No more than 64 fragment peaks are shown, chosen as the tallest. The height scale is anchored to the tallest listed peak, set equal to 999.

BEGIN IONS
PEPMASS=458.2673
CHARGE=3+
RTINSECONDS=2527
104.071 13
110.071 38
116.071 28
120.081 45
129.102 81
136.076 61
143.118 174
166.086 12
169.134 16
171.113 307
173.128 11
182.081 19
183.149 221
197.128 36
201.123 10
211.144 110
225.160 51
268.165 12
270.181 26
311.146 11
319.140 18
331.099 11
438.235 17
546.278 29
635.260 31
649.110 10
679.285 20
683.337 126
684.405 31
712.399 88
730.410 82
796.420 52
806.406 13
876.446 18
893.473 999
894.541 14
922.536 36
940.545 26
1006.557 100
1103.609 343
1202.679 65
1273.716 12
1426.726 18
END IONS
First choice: VAVPLPLHRAHY, 0.99
Modified residues: none
Elemental formula: C65H101N19O14
Monoisotopic mass: 1371.7775 Da
Error: +1.8 ppm
Share of listed intensity explained: 83%
Bonds covered: 10 of 11
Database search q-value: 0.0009
Taxon: Bos taurus
Residues the ladder does not order: R9-A10
Peak annotations:
- 110.071: Imm-H
- 136.076: Imm-Y
- 143.118: a2
- 169.134: int VP-CO
- 171.113: b2
- 182.081: y1
- 183.149: int PL-CO
- 197.128: int VP
- 211.144: int PL
- 268.165: int AVP
- 270.181: b3
- 319.140: y2
- 546.278: y4
- 683.337: y5
- 712.399: int PLHRAH
- 796.420: y6
- 876.446: y7-NH3
- 893.473: y7
- 1006.557: y8
- 1103.609: y9
- 1202.679: y10
- 1273.716: y11

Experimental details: Species listed for the study: Homo sapiens and Human immunodeficiency virus 1. Peptides analyzed as is, no protease digest. Instrument = Q Exactive HF.